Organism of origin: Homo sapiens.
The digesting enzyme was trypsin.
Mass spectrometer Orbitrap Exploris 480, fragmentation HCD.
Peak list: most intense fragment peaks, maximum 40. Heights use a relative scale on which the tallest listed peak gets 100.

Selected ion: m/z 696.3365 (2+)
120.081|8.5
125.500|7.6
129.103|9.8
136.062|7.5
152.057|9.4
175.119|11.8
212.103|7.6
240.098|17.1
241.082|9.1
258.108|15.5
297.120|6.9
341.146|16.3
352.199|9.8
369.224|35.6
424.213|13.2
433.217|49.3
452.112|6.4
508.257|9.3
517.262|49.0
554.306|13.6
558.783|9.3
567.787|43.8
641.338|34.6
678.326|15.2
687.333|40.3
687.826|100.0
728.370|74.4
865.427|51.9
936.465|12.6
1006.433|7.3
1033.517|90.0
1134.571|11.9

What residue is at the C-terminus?
Arginine, i.e. R.

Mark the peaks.
y1	175.119
b2-H2O	240.098
b2-NH3	241.082
b2	258.108
b3-H2O	341.146
y3-NH3	352.199
y3	369.224
y8-H2O++	424.213
y8++	433.217
y10-H2O++	508.257
y10++	517.262
y5	554.306
y11-H2O++	558.783
y11++	567.787
y6	641.338
precursor-H2O++	687.333
precursor-NH3++	687.826
y7	728.370
y8	865.427
y9	936.465
y10	1033.517
y11	1134.571

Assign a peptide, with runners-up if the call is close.
QETPAHSSGQPPR
Certainty: secure

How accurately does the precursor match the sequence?
The deviation from the calculated m/z of 696.3367 is -0.4 ppm.

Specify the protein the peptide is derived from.
SWI/SNF-related matrix-associated actin-dependent regulator of chromatin subfamily A-like protein 1 (SMARCAL1, Q9NZC9), residues 174 to 186.

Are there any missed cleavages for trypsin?
No missed cleavages.